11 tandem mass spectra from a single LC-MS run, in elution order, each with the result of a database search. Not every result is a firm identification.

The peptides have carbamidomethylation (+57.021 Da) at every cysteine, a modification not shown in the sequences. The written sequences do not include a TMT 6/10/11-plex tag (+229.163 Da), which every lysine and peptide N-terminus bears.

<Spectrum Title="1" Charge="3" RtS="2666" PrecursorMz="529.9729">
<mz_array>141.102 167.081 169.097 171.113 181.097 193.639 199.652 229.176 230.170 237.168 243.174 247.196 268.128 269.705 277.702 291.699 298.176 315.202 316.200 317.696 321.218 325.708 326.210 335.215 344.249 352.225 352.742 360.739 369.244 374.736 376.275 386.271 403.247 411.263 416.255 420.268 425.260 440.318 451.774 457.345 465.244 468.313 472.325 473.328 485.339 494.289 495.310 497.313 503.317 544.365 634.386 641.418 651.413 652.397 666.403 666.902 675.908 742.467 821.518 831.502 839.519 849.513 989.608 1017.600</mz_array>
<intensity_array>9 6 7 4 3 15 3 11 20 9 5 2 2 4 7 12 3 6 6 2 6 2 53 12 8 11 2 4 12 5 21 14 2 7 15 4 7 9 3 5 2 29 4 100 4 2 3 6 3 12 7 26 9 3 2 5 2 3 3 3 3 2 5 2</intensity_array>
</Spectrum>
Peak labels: int(PA-CO) at 141.102, int(PA) at 169.097, b1 2+ at 193.639, cleaved tag at 230.170, y2 2+ at 237.168, b2 2+ at 243.174, b3 2+ at 291.699, b4-H3PO4 2+ at 326.210, b5-H3PO4 2+ at 374.736, y1 at 376.275, b1 at 386.271, b6-H3PO4 2+ at 425.260, a2 at 457.345, b6-H2O 2+ at 465.244, b2-NH3 at 468.313, y2 at 473.328, b2 at 485.339, parent-H3PO4 3+ at 497.313, y3 at 544.365, y4 at 641.418, b4-H3PO4 at 651.413, y5 at 742.467, y6 at 839.519, b6-H3PO4 at 849.513, b8-H3PO4 at 1017.600
Rank 1: RVPS[Phospho]PTPAPK, near certain, 99%
Monoisotopic mass: 1586.8951 Da | Protein match: Serine/arginine repetitive matrix protein 2 (SRRM2, Q9UQ35) | Residues: 2578-2587

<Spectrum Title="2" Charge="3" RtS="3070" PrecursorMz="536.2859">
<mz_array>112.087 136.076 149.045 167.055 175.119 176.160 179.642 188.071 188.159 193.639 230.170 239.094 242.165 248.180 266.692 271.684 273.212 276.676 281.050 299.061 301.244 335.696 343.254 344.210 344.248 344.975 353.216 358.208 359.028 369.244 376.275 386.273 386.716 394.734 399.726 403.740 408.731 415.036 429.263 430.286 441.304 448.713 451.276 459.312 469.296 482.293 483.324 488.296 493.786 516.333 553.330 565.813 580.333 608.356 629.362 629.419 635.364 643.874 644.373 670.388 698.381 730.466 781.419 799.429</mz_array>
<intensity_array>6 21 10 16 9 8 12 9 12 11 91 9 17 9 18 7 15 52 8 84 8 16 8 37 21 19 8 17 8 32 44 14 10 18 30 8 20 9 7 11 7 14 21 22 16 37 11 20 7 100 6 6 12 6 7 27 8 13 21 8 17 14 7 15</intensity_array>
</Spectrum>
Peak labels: Imm-R-NH3 at 112.087, Imm-Y at 136.076, b1 2+ at 193.639, cleaved tag at 230.170, b2 2+ at 242.165, b3-H3PO4 2+ at 276.676, b4-H3PO4 2+ at 358.208, y1 at 376.275, b1 at 386.273, b5-H3PO4 2+ at 408.731, b5-H2O 2+ at 448.713, y2-CH4SO at 459.312, b2 at 483.324, b7-H3PO4 2+ at 493.786, y3-CH4SO at 516.333, y3 at 580.333, y4-CH4SO at 629.419, y5-CH4SO at 730.466
Rank 1: RPS[Phospho]YTLGM[Oxidation]K, very likely, 95%
Monoisotopic mass: 1605.8356 Da | Protein match: Signal-induced proliferation-associated 1-like protein 1 (SIPA1L1, O43166) | Residues: 1630-1638

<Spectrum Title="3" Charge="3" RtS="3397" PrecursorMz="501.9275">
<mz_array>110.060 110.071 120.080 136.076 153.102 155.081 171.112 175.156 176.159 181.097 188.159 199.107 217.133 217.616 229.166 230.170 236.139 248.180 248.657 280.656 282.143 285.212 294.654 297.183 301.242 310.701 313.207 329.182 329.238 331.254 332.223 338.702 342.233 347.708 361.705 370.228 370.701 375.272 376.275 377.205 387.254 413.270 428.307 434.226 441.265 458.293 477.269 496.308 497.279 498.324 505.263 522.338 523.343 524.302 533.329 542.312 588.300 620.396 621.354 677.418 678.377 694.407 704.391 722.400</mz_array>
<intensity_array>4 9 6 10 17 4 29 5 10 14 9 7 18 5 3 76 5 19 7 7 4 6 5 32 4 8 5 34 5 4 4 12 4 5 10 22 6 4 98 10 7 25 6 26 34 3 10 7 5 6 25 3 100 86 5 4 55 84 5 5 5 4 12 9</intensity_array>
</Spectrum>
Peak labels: Imm-F at 120.080, cleaved tag at 230.170, y3 2+ at 310.701, b2-CH4SO at 370.228, y1 at 376.275, b1 at 377.205, b2 at 434.226, b3-CH4SO at 441.265, a3 at 477.269, b3 at 505.263, y2 at 523.343, b4-H3PO4 at 588.300, y3 at 620.396
Rank 1: M[Oxidation]GAT[Phospho]PTPFK, near certain, 98%
Monoisotopic mass: 1502.7610 Da | Protein match: Tight junction protein 2 (TJP2, Q9UDY2) | Residues: 452-460

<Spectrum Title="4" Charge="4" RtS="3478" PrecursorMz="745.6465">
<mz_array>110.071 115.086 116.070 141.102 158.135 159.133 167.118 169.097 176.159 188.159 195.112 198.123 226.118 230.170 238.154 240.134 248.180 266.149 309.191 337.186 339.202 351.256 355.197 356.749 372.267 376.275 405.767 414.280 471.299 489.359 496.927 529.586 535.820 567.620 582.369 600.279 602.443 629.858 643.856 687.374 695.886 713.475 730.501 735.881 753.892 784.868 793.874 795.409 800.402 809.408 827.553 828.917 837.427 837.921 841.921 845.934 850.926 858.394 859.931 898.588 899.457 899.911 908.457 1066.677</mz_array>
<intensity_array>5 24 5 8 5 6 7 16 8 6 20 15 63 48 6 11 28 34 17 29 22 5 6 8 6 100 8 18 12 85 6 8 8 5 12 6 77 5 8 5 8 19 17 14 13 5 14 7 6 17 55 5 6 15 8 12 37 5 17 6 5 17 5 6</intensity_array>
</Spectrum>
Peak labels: int(PA-CO) at 141.102, int(PP-CO) at 167.118, int(PA) at 169.097, int(PP) at 195.112, int(PQ-CO) at 198.123, int(PQ) at 226.118, cleaved tag at 230.170, int(PAA) at 240.134, int(PPA) at 266.149, int(PPAA) at 337.186, int(PQL) at 339.202, b2 2+ at 372.267, y1 at 376.275, y5-NH3 2+ at 405.767, y5 2+ at 414.280, b4-H3PO4 2+ at 471.299, y2 at 489.359, b9 3+ at 529.586, b5-H3PO4 2+ at 535.820, y9 2+ at 582.369, y3 at 602.443, b7-H3PO4 2+ at 643.856, b8-H3PO4 2+ at 687.374, y4-NH3 at 713.475, y4 at 730.501, b9-H2O 2+ at 784.868, b9 2+ at 793.874, b10-H3PO4 2+ at 809.408, y5 at 827.553, b10 2+ at 858.394, b11-H3PO4 2+ at 859.931, y6 at 898.588, b11-H2O 2+ at 899.911, b12-H3PO4 2+ at 908.457, y8 at 1066.677
Rank 1: KRES[Phospho]ESESDETPPAAPQLIK, near certain, 98%
Monoisotopic mass: 2978.5570 Da | Protein match: H/ACA ribonucleoprotein complex subunit DKC1 (DKC1, O60832) | Residues: 448-467

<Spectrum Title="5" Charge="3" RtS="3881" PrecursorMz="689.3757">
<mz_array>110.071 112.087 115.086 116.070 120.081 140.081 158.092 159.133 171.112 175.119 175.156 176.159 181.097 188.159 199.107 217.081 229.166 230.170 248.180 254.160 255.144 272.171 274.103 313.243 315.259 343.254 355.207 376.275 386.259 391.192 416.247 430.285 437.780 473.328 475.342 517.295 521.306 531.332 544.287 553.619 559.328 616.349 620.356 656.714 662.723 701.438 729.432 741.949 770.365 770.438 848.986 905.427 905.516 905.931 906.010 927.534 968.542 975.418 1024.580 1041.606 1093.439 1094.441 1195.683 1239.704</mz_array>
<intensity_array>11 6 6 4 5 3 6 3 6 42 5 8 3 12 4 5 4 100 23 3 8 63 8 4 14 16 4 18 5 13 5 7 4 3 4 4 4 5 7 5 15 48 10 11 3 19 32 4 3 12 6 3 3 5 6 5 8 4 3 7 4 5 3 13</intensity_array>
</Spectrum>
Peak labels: Imm-R-NH3 at 112.087, y1-NH3 at 158.092, int(GL) at 171.112, y1 at 175.119, int(PT-H2O) at 181.097, int(PT) at 199.107, int(SE) at 217.081, cleaved tag at 230.170, y2-H2O at 254.160, y2-NH3 at 255.144, y2 at 272.171, int(SEG) at 274.103, a1 at 315.259, b1 at 343.254, y3-H3PO4 at 355.207, b2 at 430.285, y7-H3PO4 2+ at 521.306, a3 at 531.332, b3 at 559.328, b4 at 616.349, y9-H3PO4 2+ at 620.356, parent-H3PO4 3+ at 656.714, a5 at 701.438, b5 at 729.432, b10 2+ at 741.949, b12-H3PO4 2+ at 848.986, b7 at 927.534, b8 at 1024.580, y7-H3PO4 at 1041.606, y9-H3PO4 at 1239.704
Rank 1: ISEGLPTPTKMT[Phospho]PR, near certain, 98%
Monoisotopic mass: 2065.1049 Da | Protein match: Retinoblastoma-associated protein (RB1, P06400) | Residues: 815-828

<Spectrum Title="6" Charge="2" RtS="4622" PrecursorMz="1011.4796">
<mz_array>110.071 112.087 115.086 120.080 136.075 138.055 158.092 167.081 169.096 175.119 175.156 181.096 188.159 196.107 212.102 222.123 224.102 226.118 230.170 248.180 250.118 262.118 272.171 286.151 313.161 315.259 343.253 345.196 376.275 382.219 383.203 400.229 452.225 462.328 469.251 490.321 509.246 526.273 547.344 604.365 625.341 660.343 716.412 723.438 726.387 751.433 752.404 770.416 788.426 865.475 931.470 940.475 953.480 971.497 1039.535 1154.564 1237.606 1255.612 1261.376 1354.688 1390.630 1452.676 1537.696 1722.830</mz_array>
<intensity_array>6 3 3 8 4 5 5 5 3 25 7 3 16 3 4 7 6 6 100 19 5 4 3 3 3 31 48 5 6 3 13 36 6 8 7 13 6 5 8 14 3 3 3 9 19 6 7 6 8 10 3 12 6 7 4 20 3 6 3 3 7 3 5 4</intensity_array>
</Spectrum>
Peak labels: Imm-R-NH3 at 112.087, Imm-F at 120.080, y1-NH3 at 158.092, y1 at 175.119, int(PQ) at 226.118, cleaved tag at 230.170, int(FN) at 262.118, y2-NH3 at 286.151, a1 at 315.259, b1 at 343.253, y3-H2O at 382.219, y3-NH3 at 383.203, y3 at 400.229, a2 at 462.328, y4-H3PO4 at 469.251, b2 at 490.321, b3 at 547.344, b4 at 604.365, a5 at 723.438, b5 at 751.433, y7-H3PO4 at 770.416, b6 at 865.475, b8 at 1039.535, b9 at 1154.564, b10-H2O at 1237.606, b10 at 1255.612, b11 at 1354.688
Rank 1: LFGGFNSSDTVTS[Phospho]PQR, near certain, 98%
Monoisotopic mass: 2020.9458 Da | Protein match: Proto-oncogene tyrosine-protein kinase Src (SRC, P12931) | Residues: 63-78

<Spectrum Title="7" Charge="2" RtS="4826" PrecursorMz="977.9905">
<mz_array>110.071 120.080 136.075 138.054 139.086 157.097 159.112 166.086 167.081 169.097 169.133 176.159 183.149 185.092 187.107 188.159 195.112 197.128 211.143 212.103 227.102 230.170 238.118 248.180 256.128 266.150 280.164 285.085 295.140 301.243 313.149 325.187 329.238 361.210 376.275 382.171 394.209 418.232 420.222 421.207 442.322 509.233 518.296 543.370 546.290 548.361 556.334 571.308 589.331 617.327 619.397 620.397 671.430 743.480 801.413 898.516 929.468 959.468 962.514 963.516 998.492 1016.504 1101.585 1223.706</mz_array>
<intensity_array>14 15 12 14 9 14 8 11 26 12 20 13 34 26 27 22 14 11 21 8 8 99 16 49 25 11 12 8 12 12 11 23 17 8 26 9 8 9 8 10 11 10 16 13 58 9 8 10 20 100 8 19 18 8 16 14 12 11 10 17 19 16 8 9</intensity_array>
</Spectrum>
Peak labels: y2-H2O at 187.107, cleaved tag at 230.170, a1 at 301.243, b1 at 329.238, b2 at 442.322, b3 at 543.370, y6-H3PO4 at 571.308, b4 at 671.430, b7-CH4SO at 898.516, b7 at 962.514
Rank 1: VLTQM[Oxidation]GSPLNPIS[Phospho]SVS, long shot, 35%; VLTQM[Oxidation]GSPLNPISSVS[Phospho], long shot, 30%; VLTQM[Oxidation]GSPLNPISS[Phospho]VS, long shot, 25%
The peaks do not settle the modification site.
Protein match: Mothers against decapentaplegic homolog 5 (SMAD5, Q99717) | Residues: 450-465

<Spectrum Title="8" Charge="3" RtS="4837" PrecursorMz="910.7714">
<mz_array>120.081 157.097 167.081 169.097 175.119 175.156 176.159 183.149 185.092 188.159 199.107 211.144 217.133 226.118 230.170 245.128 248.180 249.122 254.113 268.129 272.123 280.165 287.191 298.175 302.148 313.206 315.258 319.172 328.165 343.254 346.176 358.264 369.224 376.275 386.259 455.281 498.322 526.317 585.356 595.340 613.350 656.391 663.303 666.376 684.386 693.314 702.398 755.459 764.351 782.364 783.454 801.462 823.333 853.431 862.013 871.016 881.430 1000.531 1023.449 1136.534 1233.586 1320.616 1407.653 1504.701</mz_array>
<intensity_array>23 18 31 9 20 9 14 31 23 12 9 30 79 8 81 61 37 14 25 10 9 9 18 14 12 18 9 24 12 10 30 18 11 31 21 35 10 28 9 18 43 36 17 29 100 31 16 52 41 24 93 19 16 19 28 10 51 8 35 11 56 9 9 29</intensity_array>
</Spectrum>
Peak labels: Imm-F at 120.081, int(PS-CO) at 157.097, int(PS-H2O) at 167.081, y1 at 175.119, int(PL-CO) at 183.149, int(PS) at 185.092, int(TP) at 199.107, int(PL) at 211.144, int(PF-CO) at 217.133, cleaved tag at 230.170, int(PF) at 245.128, int(FT) at 249.122, int(PSS-H2O) at 254.113, int(PSS) at 272.123, int(SPL-H2O) at 280.165, b1 at 287.191, int(SPL) at 298.175, y3-NH3 at 302.148, y3 at 319.172, int(PFT-H2O) at 328.165, int(PFT) at 346.176, a2 at 358.264, b2 at 386.259, b3-H3PO4 at 455.281, b4-H3PO4 at 526.317, int(PSSPLL) at 595.340, b5-H3PO4 at 613.350, y6 at 663.303, b6-H3PO4 at 684.386, b5-H2O at 693.314, b6-H2O at 764.351, b6 at 782.364, b7-H3PO4 at 783.454, y7 at 823.333, a7 at 853.431, b7 at 881.430, y9 at 1023.449, y10 at 1136.534, y11 at 1233.586, y12 at 1320.616, y13 at 1407.653, y14 at 1504.701
Rank 1: GVS[Phospho]ASAVPFTPSSPLLSCSQEGSR, near certain, 99%
Monoisotopic mass: 2729.2935 Da | Protein match: ARF GTPase-activating protein GIT1 (GIT1, Q9Y2X7) | Residues: 559-582

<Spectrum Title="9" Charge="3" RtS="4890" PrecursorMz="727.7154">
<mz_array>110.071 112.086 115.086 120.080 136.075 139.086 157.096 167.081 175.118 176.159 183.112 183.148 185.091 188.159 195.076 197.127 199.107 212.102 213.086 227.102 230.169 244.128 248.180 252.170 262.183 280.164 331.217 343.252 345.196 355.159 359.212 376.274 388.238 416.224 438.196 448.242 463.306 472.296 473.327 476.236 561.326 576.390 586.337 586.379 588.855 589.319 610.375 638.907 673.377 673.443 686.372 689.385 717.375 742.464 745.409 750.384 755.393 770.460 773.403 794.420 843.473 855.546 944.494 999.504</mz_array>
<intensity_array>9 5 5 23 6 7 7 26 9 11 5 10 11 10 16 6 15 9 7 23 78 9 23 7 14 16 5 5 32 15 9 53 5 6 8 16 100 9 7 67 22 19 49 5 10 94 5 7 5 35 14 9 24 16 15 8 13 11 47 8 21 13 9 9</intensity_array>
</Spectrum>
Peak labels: int(PS-CO) at 157.096, int(PS-H2O) at 167.081, int(PS) at 185.091, int(PE-CO) at 199.107, int(PE) at 227.102, cleaved tag at 230.169, b1 at 345.196, int(PEQ) at 355.159, y1 at 376.274, a2 at 448.242, y2 at 463.306, b2 at 476.236, a3 at 561.326, y3 at 576.390, b3 at 589.319, y4 at 673.443, b4 at 686.372, y5-H3PO4 at 742.464, a5 at 745.409, b5-H2O at 755.393, b5 at 773.403, y6-H3PO4 at 855.546, b7 at 999.504
Rank 1: DMLPSPEQTLS[Phospho]PLSK, near certain, 99%
Monoisotopic mass: 2180.1206 Da | Protein match: Cordon-bleu protein-like 1 (COBLL1, Q53SF7) | Residues: 907-921

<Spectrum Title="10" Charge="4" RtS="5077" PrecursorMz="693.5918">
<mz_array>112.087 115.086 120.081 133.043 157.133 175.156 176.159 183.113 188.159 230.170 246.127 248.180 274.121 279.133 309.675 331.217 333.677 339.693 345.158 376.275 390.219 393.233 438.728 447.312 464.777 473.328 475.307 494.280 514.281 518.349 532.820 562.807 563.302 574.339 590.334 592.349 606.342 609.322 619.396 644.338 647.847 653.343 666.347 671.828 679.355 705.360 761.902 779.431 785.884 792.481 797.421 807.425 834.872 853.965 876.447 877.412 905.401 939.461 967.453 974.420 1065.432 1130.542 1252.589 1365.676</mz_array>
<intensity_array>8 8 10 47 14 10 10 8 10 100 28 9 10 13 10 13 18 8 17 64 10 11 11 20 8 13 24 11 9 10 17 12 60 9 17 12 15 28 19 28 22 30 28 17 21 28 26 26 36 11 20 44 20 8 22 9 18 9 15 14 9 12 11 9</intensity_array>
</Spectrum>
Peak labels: Imm-C(cam) at 133.043, cleaved tag at 230.170, b1 at 331.217, int(CLA) at 345.158, y1 at 376.275, y4 2+ at 475.307, b2 at 494.280, y5 2+ at 532.820, b3-H3PO4 at 563.302, y3-H2O at 574.339, y6 2+ at 590.334, y3 at 592.349, y7 2+ at 647.847, y8 2+ at 705.360, y9 2+ at 761.902, y10 2+ at 797.421, b5-H3PO4 at 807.425, y11 2+ at 853.965, a5 at 877.412, b5 at 905.401, b6-H3PO4 at 967.453, b6 at 1065.432, y15-H2O 2+ at 1130.542
Rank 1: TYS[Phospho]MICLAIDDDDKTDK, near certain, 99%
Monoisotopic mass: 2770.3415 Da | Protein match: Rhophilin-2 (RHPN2, Q8IUC4) | Residues: 614-630

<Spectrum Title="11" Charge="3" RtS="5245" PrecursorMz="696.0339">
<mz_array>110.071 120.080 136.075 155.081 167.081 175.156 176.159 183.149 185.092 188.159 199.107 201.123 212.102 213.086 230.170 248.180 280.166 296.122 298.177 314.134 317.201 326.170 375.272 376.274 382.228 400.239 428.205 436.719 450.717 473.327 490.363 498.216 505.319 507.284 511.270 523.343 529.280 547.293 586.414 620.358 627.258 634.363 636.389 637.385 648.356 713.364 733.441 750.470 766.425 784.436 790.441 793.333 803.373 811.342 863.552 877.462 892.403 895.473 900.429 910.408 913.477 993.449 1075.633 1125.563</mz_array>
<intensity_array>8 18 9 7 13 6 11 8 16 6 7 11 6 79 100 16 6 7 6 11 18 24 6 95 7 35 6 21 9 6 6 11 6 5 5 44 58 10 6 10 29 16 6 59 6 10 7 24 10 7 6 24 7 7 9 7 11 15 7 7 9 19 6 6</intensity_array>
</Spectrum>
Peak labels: Imm-F at 120.080, int(PS-H2O) at 167.081, int(PS) at 185.092, int(TP) at 199.107, int(VT) at 201.123, int(PD) at 213.086, cleaved tag at 230.170, int(VTP-H2O) at 280.166, int(EPS-H2O) at 296.122, int(VTP) at 298.177, int(EPS) at 314.134, b1 at 317.201, int(PDL) at 326.170, y1 at 376.274, b2-H3PO4 at 400.239, b2 at 498.216, y2 at 523.343, b3-H3PO4 at 529.280, y3-NH3 at 620.358, b3 at 627.258, y3 at 637.385, b5-H3PO4 at 713.364, y4-NH3 at 733.441, y4 at 750.470, b5-H2O at 793.333, b5 at 811.342, y5 at 863.552, b6-H2O at 892.403, b6 at 910.408, b7-H3PO4 at 913.477, b7-H2O at 993.449, y7 at 1075.633, b9-H3PO4 at 1125.563
Rank 1: ST[Phospho]EPSVTPDLLNFK, very likely, 95%
Monoisotopic mass: 2085.0801 Da | Protein match: Myosin phosphatase Rho-interacting protein (MPRIP, Q6WCQ1) | Residues: 377-390

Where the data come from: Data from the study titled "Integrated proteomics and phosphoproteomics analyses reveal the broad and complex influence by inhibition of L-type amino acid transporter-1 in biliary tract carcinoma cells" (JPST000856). Species: Homo sapiens. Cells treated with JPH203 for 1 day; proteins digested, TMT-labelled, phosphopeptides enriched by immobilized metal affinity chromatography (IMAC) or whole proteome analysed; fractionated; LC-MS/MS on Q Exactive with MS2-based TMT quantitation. The sample: strain: KKU-213; material: biliary tract cancer cells; extract: IMAC phosphopeptide enrichment. Cleaved with trypsin. The instrument was Q Exactive.